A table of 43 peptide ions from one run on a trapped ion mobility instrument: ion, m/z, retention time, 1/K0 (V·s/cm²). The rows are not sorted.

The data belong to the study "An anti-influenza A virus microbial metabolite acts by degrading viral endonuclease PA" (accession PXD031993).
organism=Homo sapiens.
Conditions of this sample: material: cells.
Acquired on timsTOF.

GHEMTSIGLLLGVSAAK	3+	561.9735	65.9	0.891
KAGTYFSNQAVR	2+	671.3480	16.7	0.965
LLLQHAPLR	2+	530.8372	30.6	0.919
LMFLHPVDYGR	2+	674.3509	52.2	1.003
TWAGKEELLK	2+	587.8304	27.9	0.972
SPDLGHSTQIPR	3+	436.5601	20.3	0.768
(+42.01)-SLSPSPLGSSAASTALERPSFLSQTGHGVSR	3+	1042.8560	61.2	1.219
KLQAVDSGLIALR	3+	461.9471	47.1	0.796
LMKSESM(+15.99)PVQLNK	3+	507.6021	37.6	0.825
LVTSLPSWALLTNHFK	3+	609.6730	78.3	0.885
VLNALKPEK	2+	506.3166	15.4	0.872
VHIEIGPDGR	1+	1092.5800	25.1	1.221
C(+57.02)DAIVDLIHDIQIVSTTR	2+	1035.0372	89.3	1.263
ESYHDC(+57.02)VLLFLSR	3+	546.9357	67.0	0.826
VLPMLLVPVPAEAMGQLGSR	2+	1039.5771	88.8	1.241
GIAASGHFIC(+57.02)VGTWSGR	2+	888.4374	51.0	1.158
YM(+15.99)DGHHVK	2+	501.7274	3.7	0.852
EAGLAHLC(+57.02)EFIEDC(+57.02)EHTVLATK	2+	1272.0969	78.2	1.345
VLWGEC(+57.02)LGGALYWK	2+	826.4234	80.2	1.092
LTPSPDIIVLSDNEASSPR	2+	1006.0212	61.0	1.192
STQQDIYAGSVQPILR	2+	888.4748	51.0	1.080
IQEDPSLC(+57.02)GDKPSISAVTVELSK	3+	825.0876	55.2	0.973
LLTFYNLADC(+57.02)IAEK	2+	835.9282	79.6	1.092
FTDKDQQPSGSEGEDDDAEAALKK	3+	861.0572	17.5	0.990
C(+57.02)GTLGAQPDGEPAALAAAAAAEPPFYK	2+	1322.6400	73.5	1.334
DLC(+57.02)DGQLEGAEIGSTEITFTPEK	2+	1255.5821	68.5	1.305
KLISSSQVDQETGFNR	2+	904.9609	27.9	1.128
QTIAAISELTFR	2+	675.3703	64.9	0.980
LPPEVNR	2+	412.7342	14.2	0.775
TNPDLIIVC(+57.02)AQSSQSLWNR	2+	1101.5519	71.2	1.255
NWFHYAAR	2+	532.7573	32.8	0.892
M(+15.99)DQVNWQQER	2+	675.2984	20.4	0.951
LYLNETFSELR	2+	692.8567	61.1	0.985
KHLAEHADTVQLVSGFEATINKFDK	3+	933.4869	62.3	1.172
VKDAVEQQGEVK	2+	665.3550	7.8	0.975
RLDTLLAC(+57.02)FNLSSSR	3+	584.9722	68.4	0.866
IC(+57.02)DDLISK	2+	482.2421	26.6	0.866
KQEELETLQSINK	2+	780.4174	28.9	1.027
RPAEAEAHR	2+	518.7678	3.8	0.846
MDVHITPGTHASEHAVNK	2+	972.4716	14.7	1.190
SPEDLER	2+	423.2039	10.4	0.787
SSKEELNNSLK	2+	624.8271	9.4	0.952
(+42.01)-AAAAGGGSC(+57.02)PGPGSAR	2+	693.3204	15.6	0.995